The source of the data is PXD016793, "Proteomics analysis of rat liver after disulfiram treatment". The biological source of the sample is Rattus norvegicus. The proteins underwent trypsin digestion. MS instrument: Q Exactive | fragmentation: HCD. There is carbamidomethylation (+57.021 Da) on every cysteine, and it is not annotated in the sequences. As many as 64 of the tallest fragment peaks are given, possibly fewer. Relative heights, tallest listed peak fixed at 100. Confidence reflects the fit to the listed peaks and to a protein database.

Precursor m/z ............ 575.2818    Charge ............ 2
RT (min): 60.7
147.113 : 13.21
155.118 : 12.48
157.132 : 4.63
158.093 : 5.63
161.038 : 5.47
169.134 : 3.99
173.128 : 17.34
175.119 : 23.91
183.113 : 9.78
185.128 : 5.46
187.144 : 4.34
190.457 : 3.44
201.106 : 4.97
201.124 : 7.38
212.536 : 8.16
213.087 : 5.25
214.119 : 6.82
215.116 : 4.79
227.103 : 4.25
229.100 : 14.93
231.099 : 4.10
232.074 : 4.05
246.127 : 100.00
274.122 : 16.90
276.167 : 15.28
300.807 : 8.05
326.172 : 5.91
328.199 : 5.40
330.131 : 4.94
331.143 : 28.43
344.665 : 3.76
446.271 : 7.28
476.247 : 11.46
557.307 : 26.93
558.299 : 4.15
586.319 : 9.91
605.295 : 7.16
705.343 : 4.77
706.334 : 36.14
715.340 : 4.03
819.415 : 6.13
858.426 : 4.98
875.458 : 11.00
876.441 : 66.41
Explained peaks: 158.09: y1-NH3+, 175.12: y1+, 213.09: int TE-H2O, 231.10: int TE, 246.13: a2+, 274.12: b2+, 276.17: y2+, 330.13: int EAQ[+0.9840], 331.14: b3+, 344.67: y6-H2O++, 476.25: y4+, 605.30: y5+, 706.33: y6+, 819.42: y7+, 858.43: y8-H2O+, 876.44: y8+
Best candidate: CLGLTEAQ[+0.9840]TR - confident, 98%
Molecular formula: C46H80N14O18S
Theoretical neutral mass: 1148.5496 Da
Mass error: -0.5 ppm
Backbone bonds with an ion: 7 of 9
Species: Rattus norvegicus
Neutral mass: 1148.549 Da